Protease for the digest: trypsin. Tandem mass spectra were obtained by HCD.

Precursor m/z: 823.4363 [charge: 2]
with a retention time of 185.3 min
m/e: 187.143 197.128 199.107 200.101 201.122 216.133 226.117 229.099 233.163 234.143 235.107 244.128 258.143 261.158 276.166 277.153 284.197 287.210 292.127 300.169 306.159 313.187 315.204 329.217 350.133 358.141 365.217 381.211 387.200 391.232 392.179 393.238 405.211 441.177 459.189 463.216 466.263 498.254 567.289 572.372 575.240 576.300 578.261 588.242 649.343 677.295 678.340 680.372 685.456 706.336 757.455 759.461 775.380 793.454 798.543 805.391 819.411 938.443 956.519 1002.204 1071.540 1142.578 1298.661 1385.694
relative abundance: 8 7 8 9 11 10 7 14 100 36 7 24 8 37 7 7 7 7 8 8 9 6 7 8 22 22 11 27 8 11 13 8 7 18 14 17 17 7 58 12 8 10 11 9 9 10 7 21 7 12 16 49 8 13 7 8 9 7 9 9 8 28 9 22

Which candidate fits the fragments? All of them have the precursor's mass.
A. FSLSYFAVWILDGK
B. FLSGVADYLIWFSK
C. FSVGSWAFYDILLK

B: FLSGVADYLIWFSK.

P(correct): 99%
Marked peaks: {"233.163": "a2", "567.289": "y4", "261.158": "b2", "234.143": "y2", "1142.578": "y9", "381.211": "y3", "244.128": "int(SGV)", "1385.694": "y12", "350.133": "int(ADY)", "680.372": "y5", "463.216": "int(ADYL)", "392.179": "int(DYL)", "793.454": "y6", "201.122": "int(LS)", "216.133": "y2-H2O", "956.519": "y7", "1298.661": "y11", "258.143": "int(LSG)", "1071.540": "y8", "300.169": "int(IW)", "387.200": "b4-H2O", "277.153": "int(YL)", "405.211": "b4", "235.107": "int(FS)", "226.117": "int(SGV-H2O)"}